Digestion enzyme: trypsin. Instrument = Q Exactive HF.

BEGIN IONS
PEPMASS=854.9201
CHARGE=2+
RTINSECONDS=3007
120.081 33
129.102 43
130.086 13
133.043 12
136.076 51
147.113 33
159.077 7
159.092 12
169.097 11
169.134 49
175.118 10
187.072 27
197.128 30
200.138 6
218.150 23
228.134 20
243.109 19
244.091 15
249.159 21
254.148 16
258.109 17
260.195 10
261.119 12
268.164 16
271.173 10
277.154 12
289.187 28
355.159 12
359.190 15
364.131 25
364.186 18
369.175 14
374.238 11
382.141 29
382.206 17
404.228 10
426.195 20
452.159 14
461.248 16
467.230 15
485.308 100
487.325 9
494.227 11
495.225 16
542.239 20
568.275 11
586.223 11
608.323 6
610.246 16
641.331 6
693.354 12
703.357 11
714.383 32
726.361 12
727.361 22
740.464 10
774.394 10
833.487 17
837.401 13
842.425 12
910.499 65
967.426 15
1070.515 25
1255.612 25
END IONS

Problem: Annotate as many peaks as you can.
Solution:
y1-H2O+ 129.102
y1-NH3+ 130.086
imm(C(cam)) 133.043
y1+ 147.113
a2+ 159.077
b2+ 187.072
y2-H2O+ 200.138
y2+ 218.150
internal PVG 254.148
b3+ 258.109
internal APV 268.164
y3+ 289.187
b4+ 355.159
internal GDPV 369.175
internal PVGQ 382.206
y5+ 485.308
internal PVGQC[Carbamidomethyl] 542.239
y8+ 714.383
y10+ 910.499
y13+ 1255.612

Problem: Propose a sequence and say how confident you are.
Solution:
  GEAPVGQC[Carbamidomethyl]PVGGDPVAAK: 99%

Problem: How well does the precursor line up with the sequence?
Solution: By calculation the m/z is 854.9198, which means an error of +0.4 ppm.